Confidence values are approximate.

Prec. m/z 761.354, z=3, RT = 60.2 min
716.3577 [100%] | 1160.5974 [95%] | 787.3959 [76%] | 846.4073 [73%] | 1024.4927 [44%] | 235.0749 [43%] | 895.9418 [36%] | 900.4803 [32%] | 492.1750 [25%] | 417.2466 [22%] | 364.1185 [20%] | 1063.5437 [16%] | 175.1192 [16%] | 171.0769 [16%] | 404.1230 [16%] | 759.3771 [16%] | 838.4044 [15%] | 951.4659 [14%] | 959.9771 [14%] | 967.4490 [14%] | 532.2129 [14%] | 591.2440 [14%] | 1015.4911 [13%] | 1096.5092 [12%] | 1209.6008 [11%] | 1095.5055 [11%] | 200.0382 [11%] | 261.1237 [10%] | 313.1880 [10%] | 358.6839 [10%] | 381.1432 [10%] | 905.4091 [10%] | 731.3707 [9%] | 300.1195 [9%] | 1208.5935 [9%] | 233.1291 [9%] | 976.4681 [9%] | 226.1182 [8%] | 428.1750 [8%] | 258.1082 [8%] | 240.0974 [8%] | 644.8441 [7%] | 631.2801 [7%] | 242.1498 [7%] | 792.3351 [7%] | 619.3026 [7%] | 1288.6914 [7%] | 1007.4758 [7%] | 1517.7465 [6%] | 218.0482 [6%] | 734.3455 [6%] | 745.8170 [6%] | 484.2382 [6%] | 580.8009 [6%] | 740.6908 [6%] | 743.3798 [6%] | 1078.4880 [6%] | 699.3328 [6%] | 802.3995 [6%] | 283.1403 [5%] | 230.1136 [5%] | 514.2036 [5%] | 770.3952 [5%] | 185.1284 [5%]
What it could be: {"SM(+15.99)EQVC(+71.04)GGDKPYIAPSDLER": "90%"}
Modifications: oxidation on M2 and propionamide on C6; Elemental formula: C95H152N26O35S2; Calculated monoisotopic mass: 2281.0355 Da; Backbone bonds with an ion: 14 of 19; Protein match: Atlastin-2 (ATL2, Q8NHH9); Observed mass: 2281.040 Da
Explained peaks:
716.3577 [100%] y6 | 1160.5974 [95%] y10 | 787.3959 [76%] y7 | 846.4073 [73%] y15++ | 1024.4927 [44%] y18++ | 235.0749 [43%] b2 | 895.9418 [36%] y16++ | 900.4803 [32%] y8 | 492.1750 [25%] b4 | 417.2466 [22%] y3 | 364.1185 [20%] b3 | 1063.5437 [16%] y9 | 175.1192 [16%] y1 | 171.0769 [16%] b2-CH4SO | 404.1230 [16%] int. C(+71.04)GGD | 759.3771 [16%] y14++ | 838.4044 [15%] unknown | 951.4659 [14%] y17-NH3++ | 959.9771 [14%] y17++ | 967.4490 [14%] unknown | 532.2129 [14%] unknown | 591.2440 [14%] b5 | 1015.4911 [13%] y18-H2O++ | 1096.5092 [12%] unknown | 1209.6008 [11%] unknown | 1095.5055 [11%] unknown | 200.0382 [11%] unknown | 261.1237 [10%] int. PY | 313.1880 [10%] unknown | 358.6839 [10%] y6++ | 381.1432 [10%] unknown | 905.4091 [10%] unknown | 731.3707 [9%] unknown | 300.1195 [9%] b3-CH4SO | 1208.5935 [9%] unknown | 233.1291 [9%] int. PY-CO | 976.4681 [9%] unknown | 226.1182 [8%] unknown | 428.1750 [8%] b4-CH4SO | 258.1082 [8%] int. EQ | 240.0974 [8%] int. EQ-H2O | 644.8441 [7%] y11++ | 631.2801 [7%] unknown | 242.1498 [7%] unknown | 792.3351 [7%] unknown | 619.3026 [7%] y5 | 1288.6914 [7%] y11 | 1007.4758 [7%] unknown | 1517.7465 [6%] unknown | 218.0482 [6%] unknown | 734.3455 [6%] unknown | 745.8170 [6%] unknown | 484.2382 [6%] unknown | 580.8009 [6%] y10++ | 740.6908 [6%] unknown | 743.3798 [6%] unknown | 1078.4880 [6%] unknown | 699.3328 [6%] y6-NH3 | 802.3995 [6%] unknown | 283.1403 [5%] unknown | 230.1136 [5%] int. EQ-CO | 514.2036 [5%] unknown | 770.3952 [5%] unknown | 185.1284 [5%] int. IA

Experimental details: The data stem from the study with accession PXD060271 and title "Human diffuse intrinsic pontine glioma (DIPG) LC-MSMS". Organism(s): Homo sapiens. Sample details: material: cells; extract: anti-Flag immunoprecipitation. The digesting enzyme was trypsin. Note that the data were acquired on Q Exactive HF with HCD fragmentation.